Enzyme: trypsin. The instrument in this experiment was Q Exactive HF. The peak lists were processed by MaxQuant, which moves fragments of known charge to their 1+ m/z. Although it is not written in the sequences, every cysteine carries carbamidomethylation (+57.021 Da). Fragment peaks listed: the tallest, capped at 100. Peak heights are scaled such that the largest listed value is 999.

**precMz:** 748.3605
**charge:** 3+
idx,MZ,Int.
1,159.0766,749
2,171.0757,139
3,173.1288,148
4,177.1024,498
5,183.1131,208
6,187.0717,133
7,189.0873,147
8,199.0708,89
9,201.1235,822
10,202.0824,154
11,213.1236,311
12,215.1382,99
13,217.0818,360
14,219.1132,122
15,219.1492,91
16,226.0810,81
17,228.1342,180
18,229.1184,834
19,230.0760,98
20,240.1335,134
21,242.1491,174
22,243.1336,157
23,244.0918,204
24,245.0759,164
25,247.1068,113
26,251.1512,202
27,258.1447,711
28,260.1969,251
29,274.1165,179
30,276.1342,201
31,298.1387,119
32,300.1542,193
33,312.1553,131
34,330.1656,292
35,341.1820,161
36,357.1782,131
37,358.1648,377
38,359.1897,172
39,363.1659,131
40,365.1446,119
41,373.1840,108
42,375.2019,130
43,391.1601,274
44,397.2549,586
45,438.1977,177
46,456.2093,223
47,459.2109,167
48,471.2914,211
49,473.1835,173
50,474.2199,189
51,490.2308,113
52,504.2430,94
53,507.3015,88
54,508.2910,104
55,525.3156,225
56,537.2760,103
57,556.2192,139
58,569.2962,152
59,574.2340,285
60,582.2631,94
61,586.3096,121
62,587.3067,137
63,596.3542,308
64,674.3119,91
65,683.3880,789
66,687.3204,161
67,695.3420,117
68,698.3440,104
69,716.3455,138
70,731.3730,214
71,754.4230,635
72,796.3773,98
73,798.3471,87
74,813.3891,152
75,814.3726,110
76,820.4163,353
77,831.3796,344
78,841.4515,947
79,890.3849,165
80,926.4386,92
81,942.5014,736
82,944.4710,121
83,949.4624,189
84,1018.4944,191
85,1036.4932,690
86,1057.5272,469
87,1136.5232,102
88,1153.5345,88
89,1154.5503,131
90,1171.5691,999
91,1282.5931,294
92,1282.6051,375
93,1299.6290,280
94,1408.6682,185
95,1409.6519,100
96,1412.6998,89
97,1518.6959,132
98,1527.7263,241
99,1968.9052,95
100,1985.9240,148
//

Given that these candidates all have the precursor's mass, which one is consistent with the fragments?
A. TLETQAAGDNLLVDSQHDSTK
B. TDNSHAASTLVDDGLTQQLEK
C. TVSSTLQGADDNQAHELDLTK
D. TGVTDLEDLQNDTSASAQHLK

D; TGVTDLEDLQNDTSASAQHLK. Matching b and y ions: 1 for A, 1 for B, 1 for C and 22 for D.

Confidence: very likely
Explained peaks:
| m/z | ion |
|---|---|
| 159.0766 | b2 |
| 171.0757 | internal-TS-H2O |
| 173.1288 | internal-VT-CO |
| 183.1131 | internal-VT-H2O |
| 189.0873 | internal-TS |
| 199.0708 | internal-TD-H2O |
| 201.1235 | internal-VT |
| 202.0824 | internal-ND-CO |
| 215.1382 | internal-LE-CO |
| 217.0818 | internal-TD |
| 229.1184 | internal-DL |
| 230.0760 | internal-ND |
| 240.1335 | b3-H2O |
| 242.1491 | internal-LQ |
| 243.1336 | internal-LE |
| 245.0759 | internal-ED |
| 251.1512 | internal-HL |
| 258.1447 | b3 |
| 260.1969 | y2 |
| 312.1553 | internal-TDL-H2O |
| 330.1656 | internal-TDL |
| 341.1820 | b4-H2O |
| 357.1782 | internal-DLQ |
| 359.1897 | b4 |
| 397.2549 | y3 |
| 456.2093 | b5-H2O |
| 459.2109 | internal-TDLE |
| 474.2199 | b5 |
| 507.3015 | y4-H2O |
| 508.2910 | y4-NH3 |
| 525.3156 | y4 |
| 569.2962 | b6-H2O |
| 587.3067 | b6 |
| 596.3542 | y5 |
| 683.3880 | y6 |
| 698.3440 | b7-H2O |
| 716.3455 | b7 |
| 754.4230 | y7 |
| 831.3796 | b8 |
| 841.4515 | y8 |
| 926.4386 | b9-H2O |
| 942.5014 | y9 |
| 944.4710 | b9 |
| 1057.5272 | y10 |
| 1154.5503 | y11-NH3 |
| 1171.5691 | y11 |
| 1282.6051 | y12-NH3 |
| 1299.6290 | y12 |
| 1412.6998 | y13 |
| 1527.7263 | y14 |
| 1968.9052 | y18-NH3 |
| 1985.9240 | y18 |